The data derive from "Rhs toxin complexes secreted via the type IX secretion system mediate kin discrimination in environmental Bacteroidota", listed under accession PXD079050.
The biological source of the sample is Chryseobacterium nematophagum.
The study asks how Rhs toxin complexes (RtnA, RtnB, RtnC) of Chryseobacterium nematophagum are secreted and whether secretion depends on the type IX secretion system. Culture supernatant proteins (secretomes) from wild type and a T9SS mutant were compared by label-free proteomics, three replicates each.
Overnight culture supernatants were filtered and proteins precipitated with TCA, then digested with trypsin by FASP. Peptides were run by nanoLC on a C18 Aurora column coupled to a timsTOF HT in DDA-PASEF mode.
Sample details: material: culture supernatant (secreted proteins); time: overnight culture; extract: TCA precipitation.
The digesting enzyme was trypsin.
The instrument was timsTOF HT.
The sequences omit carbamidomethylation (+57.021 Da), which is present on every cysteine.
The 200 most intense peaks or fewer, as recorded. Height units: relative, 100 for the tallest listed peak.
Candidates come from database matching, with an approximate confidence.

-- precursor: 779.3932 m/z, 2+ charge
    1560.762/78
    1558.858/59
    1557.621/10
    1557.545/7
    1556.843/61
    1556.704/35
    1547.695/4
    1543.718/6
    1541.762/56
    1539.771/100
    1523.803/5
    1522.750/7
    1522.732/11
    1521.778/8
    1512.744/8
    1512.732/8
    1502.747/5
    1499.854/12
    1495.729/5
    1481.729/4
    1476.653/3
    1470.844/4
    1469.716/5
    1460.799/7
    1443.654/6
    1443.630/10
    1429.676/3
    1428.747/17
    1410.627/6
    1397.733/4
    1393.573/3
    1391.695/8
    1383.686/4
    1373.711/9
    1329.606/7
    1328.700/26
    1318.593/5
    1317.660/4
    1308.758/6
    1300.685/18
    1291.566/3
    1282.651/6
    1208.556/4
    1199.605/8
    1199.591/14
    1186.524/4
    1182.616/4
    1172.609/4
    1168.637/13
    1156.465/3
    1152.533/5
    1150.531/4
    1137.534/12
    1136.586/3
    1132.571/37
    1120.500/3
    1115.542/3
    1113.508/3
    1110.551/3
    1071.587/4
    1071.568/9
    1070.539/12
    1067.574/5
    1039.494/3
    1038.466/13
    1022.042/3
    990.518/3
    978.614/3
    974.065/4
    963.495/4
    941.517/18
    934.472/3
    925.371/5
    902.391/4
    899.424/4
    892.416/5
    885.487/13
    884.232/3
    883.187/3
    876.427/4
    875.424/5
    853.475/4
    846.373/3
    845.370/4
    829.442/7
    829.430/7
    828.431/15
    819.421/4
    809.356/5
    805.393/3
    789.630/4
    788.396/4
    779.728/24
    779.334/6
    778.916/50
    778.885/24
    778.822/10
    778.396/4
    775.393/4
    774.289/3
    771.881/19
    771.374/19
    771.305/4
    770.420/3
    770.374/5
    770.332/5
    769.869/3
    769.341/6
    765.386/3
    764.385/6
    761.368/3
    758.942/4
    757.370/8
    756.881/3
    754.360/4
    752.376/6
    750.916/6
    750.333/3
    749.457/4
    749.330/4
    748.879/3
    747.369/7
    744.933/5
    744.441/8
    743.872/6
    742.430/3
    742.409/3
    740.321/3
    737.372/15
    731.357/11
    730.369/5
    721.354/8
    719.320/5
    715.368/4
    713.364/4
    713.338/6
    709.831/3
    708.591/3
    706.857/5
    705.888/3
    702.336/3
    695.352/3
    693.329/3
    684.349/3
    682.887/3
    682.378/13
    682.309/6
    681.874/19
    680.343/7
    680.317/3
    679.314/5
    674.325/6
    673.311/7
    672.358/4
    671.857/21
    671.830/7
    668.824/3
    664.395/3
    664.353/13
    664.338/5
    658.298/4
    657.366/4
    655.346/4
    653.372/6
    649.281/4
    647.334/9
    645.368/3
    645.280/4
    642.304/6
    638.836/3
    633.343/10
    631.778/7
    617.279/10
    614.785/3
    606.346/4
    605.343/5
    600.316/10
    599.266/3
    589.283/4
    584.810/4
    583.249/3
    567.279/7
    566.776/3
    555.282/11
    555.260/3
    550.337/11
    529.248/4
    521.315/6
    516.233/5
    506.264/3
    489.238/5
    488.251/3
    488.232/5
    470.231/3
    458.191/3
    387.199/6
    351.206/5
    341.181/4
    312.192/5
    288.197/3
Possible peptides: {"ETKEEIYDIVYR": "90%"}
Formula: C70H108N16O24
Explained intensity: 11%
Bonds covered: 8 of 11
Protein match: GNAT family N-acetyltransferase (D1632_04370, A0A3M7LEI9)
Position in protein: 159-170
Measured neutral mass: 1556.772 Da
Peak annotations:
- y7, 941.517
- y11, 1428.747
- y6, 828.431
- y9, 1199.591
- y10 2+, 664.353
- y8, 1070.539
- y4, 550.337
- b5, 617.279
- y9 2+, 600.316
- y6 isotope, 829.430
- y6 isotope, 829.442
- b6-NH3, 713.338
- b7-H2O, 875.424
- b4, 488.232
- b6, 730.369
- a5, 589.283
- b11, 1383.686
- b3-H2O, 341.181
- b7-H2O isotope, 876.427
- y10-H2O 2+, 655.346
- b4-H2O, 470.231
- b5-H2O, 599.266